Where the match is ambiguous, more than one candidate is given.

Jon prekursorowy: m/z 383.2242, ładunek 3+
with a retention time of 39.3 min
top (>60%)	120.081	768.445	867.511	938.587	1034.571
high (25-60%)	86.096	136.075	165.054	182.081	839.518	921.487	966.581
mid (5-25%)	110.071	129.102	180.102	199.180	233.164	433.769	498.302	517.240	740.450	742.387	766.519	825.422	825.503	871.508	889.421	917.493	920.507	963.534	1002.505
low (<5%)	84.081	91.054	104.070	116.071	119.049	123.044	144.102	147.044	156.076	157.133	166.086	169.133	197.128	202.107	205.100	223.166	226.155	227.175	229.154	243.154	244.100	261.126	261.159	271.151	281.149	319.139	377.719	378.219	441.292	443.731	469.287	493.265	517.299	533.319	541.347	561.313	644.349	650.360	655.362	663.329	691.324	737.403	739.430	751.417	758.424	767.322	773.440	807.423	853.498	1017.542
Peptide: LIRDNRVVY (confident, 99%)
Molecular formula: C51H86N16O14
Calculated monoisotopic mass: 1146.6509 Da
Intensity explained: 66%
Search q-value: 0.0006
From protein: T-complex protein 1 subunit epsilon (CCT5, P48643)
Neutral mass: 1146.651 Da
Order not shown by the fragments: R3-D4, N5-R6
Labelled peaks: {"y1": 182.081, "y2": 281.149, "y5": 650.360, "y7": 921.487, "y8": 1034.571, "b2": 227.175, "b4": 498.302, "b6": 768.445, "b7": 867.511, "b8": 966.581, "y8-17": 1017.542, "b6-17": 751.417, "a2": 199.180, "a6": 740.450, "a7": 839.518, "a8": 938.587, "NR-28 internal": 243.154, "NR internal": 271.151, "NRVV internal": 469.287, "imm(L/I)": 86.096, "imm(Y)": 136.075}

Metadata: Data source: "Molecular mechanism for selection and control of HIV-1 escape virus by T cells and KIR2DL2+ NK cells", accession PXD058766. Organisms in this study: Homo sapiens and Human immunodeficiency virus 1. Sample conditions: strain: CD4.221-C*12:02; material: B lymphoblastoid cells; treatment: HIV-1 NL4-3 infection; genotype: virus wild type; time: 3 days post infection; extract: HLA class I peptides (W6/32 immunoprecipitation); fraction: odd fraction pool. Enzyme: none (no digestion step). The mass spectrometer was Q Exactive HF.